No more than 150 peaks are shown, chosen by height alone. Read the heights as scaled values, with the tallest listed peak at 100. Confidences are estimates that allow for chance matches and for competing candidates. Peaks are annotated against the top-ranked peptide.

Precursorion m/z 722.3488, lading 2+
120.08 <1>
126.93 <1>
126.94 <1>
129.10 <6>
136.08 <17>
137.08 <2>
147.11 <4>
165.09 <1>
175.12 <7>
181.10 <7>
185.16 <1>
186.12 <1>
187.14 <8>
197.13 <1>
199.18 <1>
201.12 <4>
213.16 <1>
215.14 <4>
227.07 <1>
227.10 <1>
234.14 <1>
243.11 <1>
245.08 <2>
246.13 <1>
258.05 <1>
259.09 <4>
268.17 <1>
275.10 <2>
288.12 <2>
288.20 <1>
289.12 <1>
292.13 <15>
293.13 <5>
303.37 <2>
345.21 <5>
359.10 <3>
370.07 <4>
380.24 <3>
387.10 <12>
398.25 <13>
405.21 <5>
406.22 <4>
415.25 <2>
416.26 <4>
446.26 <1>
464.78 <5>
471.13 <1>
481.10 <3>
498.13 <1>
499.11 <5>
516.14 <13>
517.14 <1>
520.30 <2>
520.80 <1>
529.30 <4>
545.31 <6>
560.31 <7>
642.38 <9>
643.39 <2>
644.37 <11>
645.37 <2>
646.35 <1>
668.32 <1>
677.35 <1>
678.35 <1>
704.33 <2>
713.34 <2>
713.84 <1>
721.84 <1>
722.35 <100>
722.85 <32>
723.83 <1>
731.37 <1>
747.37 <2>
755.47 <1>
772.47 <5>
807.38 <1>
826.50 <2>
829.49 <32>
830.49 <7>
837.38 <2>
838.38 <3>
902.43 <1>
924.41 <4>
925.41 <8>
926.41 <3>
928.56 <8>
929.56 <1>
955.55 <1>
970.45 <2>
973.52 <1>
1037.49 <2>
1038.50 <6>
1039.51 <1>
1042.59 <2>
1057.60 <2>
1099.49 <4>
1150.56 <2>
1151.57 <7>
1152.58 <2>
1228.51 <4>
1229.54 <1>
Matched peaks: 175.12 (y1), 258.05 (b2), 288.20 (y2), 359.10 (a3), 370.07 (b3-NH3), 387.10 (b3), 398.25 (y3-H2O), 415.25 (y7(2+)), 416.26 (y3), 464.78 (y8(2+)), 498.13 (b4-H2O), 499.11 (b4-NH3), 516.14 (b4), 520.30 (y9-H2O(2+)), 520.80 (y9-H2O(2+) iso1), 529.30 (y9(2+)), 545.31 (y4), 644.37 (y5), 713.34 (p-H2O(2+)), 713.84 (p-H2O(2+) iso1), 722.35 (p(2+)), 722.85 (p(2+) iso1), 772.47 (y6), 829.49 (y7), 830.49 (y7 iso1), 928.56 (y8), 929.56 (y8 iso1), 1057.60 (y9)
Suggested sequence: C[+57.0215]N[-17.0265]EEVGKVEQLR
Est. probability: 75%
Measured neutral mass: 1442.683 Da

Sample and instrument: Proteins were proteolysed with trypsin. Ions fragmented via HCD.